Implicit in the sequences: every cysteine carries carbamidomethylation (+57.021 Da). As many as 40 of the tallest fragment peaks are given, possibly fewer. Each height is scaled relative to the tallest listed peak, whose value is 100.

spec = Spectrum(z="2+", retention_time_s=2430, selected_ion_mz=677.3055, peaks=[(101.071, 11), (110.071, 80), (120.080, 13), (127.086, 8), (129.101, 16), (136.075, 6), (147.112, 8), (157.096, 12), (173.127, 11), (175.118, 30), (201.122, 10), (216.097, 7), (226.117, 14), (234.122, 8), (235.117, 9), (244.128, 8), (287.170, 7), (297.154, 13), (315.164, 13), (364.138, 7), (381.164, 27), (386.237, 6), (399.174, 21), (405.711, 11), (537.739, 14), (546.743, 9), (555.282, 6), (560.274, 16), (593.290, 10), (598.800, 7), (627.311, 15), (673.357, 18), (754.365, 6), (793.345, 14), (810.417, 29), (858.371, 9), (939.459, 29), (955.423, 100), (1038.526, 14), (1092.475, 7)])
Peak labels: y1 at 175.118; y7 at 858.371; y8 at 955.423; y9 at 1092.475; y9++ at 546.743; b3 at 399.174; y9-H2O++ at 537.739; b3-H2O at 381.164; a2 at 234.122; int TN at 216.097; int HP at 235.117; H immonium at 110.071; F immonium at 120.080; Y immonium at 136.075
First choice: NFHPSTNMSYR [90%]
Modified residues: none
Elemental formula: C58H84N18O18S
Calculated mass: 1352.5932 Da
Share of listed intensity explained: 52%
Cleavages seen: 4 of 10
Source protein: Caspase-3 (CASP3, A0A671VEE6)
Location: 69-79
Organism: Sparus aurata
Stretches of unproven order: N1-F2, S5-Y10
Further peaks fit a co-eluting peptide: VGSAVEHLNVGDR, charge 2, m/z 676.85; its peaks: b2 at 157.096; b3 at 244.128; b4 at 315.164; y5 at 560.274; y6 at 673.357; y7 at 810.417; y8 at 939.459; y9 at 1038.526

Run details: Taxonomy: Sparus aurata. Experimental condition: material: skin mucus; treatment: repeated net-handling. The proteins underwent trypsin digestion. Acquired on Q Exactive.